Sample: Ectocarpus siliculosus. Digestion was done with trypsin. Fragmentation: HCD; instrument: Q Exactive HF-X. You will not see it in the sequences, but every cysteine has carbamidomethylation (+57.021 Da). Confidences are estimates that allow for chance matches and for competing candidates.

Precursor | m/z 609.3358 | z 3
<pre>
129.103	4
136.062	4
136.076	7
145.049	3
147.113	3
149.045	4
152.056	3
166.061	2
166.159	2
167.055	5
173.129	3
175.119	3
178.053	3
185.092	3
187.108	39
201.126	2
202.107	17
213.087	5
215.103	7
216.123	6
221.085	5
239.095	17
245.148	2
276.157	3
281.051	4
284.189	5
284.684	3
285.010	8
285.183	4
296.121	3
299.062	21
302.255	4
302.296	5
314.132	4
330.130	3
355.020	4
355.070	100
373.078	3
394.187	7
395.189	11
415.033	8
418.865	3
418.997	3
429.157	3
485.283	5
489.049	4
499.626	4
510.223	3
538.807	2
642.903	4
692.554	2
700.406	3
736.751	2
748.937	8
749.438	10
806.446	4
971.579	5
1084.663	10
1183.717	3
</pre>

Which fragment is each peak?
y1 147.113
y2 276.157
y8 971.579
y9 1084.663
y11++ 642.903
y12++ 700.406
y13++ 748.937
y13+++ 499.626
y14++ 806.446
b2 215.103
b3 330.130
y1-H2O 129.103
a2 187.108
int(PDT) 314.132
y13++ M+1 749.438

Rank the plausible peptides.
DVDPDTVIEAIRLIEK, probability 99%